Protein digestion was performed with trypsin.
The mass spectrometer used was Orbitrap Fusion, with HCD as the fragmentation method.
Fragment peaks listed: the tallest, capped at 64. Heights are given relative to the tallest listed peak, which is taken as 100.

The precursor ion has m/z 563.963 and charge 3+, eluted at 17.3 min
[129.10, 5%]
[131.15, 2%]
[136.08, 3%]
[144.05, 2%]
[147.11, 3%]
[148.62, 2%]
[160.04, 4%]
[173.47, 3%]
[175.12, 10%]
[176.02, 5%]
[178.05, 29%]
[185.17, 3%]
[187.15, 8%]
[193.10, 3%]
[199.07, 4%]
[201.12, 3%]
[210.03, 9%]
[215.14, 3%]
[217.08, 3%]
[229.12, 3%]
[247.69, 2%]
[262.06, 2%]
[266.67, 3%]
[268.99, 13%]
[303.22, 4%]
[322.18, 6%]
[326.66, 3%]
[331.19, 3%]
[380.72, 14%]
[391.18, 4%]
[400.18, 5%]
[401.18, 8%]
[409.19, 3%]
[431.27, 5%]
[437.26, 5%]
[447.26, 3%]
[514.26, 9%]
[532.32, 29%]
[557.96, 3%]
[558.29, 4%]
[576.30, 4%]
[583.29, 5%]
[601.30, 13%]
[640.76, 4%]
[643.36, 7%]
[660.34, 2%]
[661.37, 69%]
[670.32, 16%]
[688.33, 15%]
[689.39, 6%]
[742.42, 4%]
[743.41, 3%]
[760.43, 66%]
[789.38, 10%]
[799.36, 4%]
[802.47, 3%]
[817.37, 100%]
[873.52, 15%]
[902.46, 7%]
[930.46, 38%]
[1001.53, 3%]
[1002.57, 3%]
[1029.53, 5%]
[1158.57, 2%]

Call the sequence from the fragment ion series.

Converting the precursor at m/z 563.963 (3+) to neutral mass gives 1688.867 Da.

Stepping through the y ions from the C-terminus, beginning from water plus a proton (19.018):
y1 175.12: +156.10 = R
y2 303.22: +128.10 = K
y3 431.27: +128.05 = Q
y4 532.32: +101.05 = T
y5 661.37: +129.05 = E
y6 760.43: +99.06 = V
y7 873.52: +113.09 = L/I
y8 1002.57: +129.05 = E
Step from the final y ion to the whole peptide (MH+): 687.30 = an unread stretch

We read the b series from the N-terminus, starting from a proton (1.007):
b(n) 401.18: +400.17 = an unread stretch
b(n) 514.26: +113.08 = L/I
b(n) 601.30: +87.04 = S
b(n) 688.33: +87.03 = S
b(n) 817.37: +129.04 = E
b(n) 930.46: +113.09 = L/I
b(n) 1029.53: +99.07 = V
b(n) 1158.57: +129.04 = E

Partial sequence: [400.17]LSSELVETQKR. Leu and Ile weigh the same, so both are written L.

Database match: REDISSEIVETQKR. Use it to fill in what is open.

400.17 = RED (calculated 400.171)
Peptide mass: 1688.869 Da (calculated).

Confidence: almost certain, 99%
Labelled peaks:
y1: 175.12
internal SE-H2O: 199.07
internal IS: 201.12
internal SE: 217.08
internal DI: 229.12
y4²⁺: 266.67
y2: 303.22
y5-H2O²⁺: 322.18
y5²⁺: 331.19
y6²⁺: 380.72
b7-H2O²⁺: 400.18
b3: 401.18
b7²⁺: 409.19
y3: 431.27
y7²⁺: 437.26
b4: 514.26
y4: 532.32
precursor-H2O³⁺: 557.96
precursor-NH3³⁺: 558.29
b5-H2O: 583.29
b5: 601.30
y5-H2O: 643.36
a6: 660.34
y5: 661.37
b6-H2O: 670.32
b6: 688.33
y6-H2O: 742.42
y6-NH3: 743.41
y6: 760.43
a7: 789.38
b7-H2O: 799.36
b7: 817.37
y7: 873.52
a8: 902.46
b8: 930.46
a9: 1001.53
y8: 1002.57
b9: 1029.53
b10: 1158.57